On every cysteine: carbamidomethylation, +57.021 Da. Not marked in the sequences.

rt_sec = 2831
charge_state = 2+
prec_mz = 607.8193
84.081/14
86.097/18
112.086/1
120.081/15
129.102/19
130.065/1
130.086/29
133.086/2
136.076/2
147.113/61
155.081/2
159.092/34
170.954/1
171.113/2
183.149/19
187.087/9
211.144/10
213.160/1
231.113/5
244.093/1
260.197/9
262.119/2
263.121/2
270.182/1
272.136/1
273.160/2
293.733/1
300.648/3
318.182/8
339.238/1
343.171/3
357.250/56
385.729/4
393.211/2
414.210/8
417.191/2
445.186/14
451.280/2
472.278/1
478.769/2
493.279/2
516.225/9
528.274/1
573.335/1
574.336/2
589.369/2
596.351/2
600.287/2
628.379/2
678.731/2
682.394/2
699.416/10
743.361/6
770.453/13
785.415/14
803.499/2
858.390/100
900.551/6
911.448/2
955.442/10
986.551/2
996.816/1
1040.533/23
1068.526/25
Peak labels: 147.113 (y_1); 260.197 (y_2); 357.250 (y_3); 472.278 (y_4); 628.379 (y_5); 699.416 (y_6); 770.453 (y_7); 385.729 (y_7^2); 478.769 (y_8^2); 445.186 (b_3); 516.225 (b_4); 743.361 (b_6); 858.390 (b_7); 955.442 (b_8); 1068.526 (b_9); 129.102 (y_1-18); 130.086 (y_1-17); 339.238 (y_3-18); 682.394 (y_6-17); 231.113 (a_2); 417.191 (a_3); 1040.533 (a_9); 183.149 (int PI-28); 211.144 (int PI); 272.136 (int RD); 343.171 (int ARD); 414.210 (int AARD); 84.081 (immonium K-17); 86.097 (immonium L/I); 112.086 (immonium R-17); 120.081 (immonium F); 159.092 (immonium W)
Peptide: [Gln->pyro-Glu]-QFWAARDPIK (99%)
Modifications: cyclisation to pyroglutamate on the N-terminus
Share of listed intensity explained: 86%
From protein: Pyruvate dehydrogenase E1 component subunit alpha (pdhA, P74490)
Protein positions: 280-289
Organism: Synechocystis sp.
Measured neutral mass: 1213.624 Da

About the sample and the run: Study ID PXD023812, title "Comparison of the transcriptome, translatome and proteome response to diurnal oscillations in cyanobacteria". Derived from Synechocystis sp. PCC 6803 substr. GT-I. Sample details: strain: PCC 6803 substrain GT-I; material: cells; medium: BG-11; setting: turbidostat photobioreactor, artificial day-night light regime, 7% CO2. For digestion, trypsin was used. Recorded with HCD fragmentation (instrument: Q Exactive HF).